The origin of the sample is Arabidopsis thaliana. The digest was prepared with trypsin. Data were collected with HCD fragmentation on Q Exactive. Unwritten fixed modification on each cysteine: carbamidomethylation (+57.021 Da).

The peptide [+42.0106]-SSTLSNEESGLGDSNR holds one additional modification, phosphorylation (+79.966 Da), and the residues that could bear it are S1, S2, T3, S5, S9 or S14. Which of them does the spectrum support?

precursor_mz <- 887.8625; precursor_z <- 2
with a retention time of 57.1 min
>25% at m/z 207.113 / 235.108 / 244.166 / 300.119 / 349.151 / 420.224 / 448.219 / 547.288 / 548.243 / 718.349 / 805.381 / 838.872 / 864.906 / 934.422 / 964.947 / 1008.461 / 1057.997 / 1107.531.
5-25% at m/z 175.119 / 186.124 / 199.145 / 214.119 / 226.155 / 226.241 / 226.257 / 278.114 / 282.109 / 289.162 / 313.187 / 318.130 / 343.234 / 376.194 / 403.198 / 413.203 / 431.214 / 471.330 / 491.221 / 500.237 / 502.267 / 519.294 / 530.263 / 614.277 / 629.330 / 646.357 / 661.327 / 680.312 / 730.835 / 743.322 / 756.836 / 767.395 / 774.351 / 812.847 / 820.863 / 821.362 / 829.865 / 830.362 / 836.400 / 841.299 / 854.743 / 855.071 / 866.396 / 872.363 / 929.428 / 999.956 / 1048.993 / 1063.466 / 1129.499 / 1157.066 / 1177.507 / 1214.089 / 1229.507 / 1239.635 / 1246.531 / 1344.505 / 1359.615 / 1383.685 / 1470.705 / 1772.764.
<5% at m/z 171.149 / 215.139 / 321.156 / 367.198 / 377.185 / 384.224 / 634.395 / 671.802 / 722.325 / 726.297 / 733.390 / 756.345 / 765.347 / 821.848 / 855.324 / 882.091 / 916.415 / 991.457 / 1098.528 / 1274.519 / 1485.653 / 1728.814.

The modification resides on S5; written in full, [+42.0106]-SSTLS[+79.9663]NEESGLGDSNR. b(3) at 318.130, b(4) at 431.214 and y(12) at 1344.505: consistent with S5, not with T3. Compatible with b(3) at 318.130, b(4) at 431.214 and y(12) at 1344.505: S5. Not compatible: S2. A modification at S5 accounts for b(3) at 318.130, b(4) at 431.214 and y(12) at 1344.505, whereas one at S1 does not.

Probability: 99%
Interpreted peaks: 175.119 (y(1)), 289.162 (y(2)), 376.194 (y(3)), 491.221 (y(4)), 548.243 (y(5)), 661.327 (y(6)), 718.349 (y(7)), 805.381 (y(8)), 403.198 (y(8)(2+)), 934.422 (y(9)), 1063.466 (y(10)), 1177.507 (y(11)), 1344.505 (y(12)), 318.130 (b(3)), 431.214 (b(4)), 841.299 (b(7)), 916.415 (y(9)-H2O), 1246.531 (y(12)-H3PO4), 1359.615 (y(13)-H3PO4), 680.312 (y(13)-H3PO4(2+)), 730.835 (y(14)-H3PO4(2+)), 774.351 (y(15)-H3PO4(2+)), 300.119 (b(3)-H2O), 413.203 (b(4)-H2O), 500.237 (b(5)-H3PO4), 614.277 (b(6)-H3PO4), 743.322 (b(7)-H3PO4), 872.363 (b(8)-H3PO4), 1129.499 (b(11)-H3PO4), 838.872 (prec-H3PO4(2+))
Likely interfering peptide: AYNVVVSAEGSNSGSGSSSSEAYKVPK [z=3] - 235.108 (b(2)), 244.166 (y(2)), 343.234 (y(3)), 349.151 (b(3)), 448.219 (b(4)), 471.330 (y(4)), 547.288 (b(5)), 634.395 (y(5)), 646.357 (b(6)), 733.390 (b(7)), 1383.685 (y(14)), 1470.705 (y(15)), 1728.814 (y(18))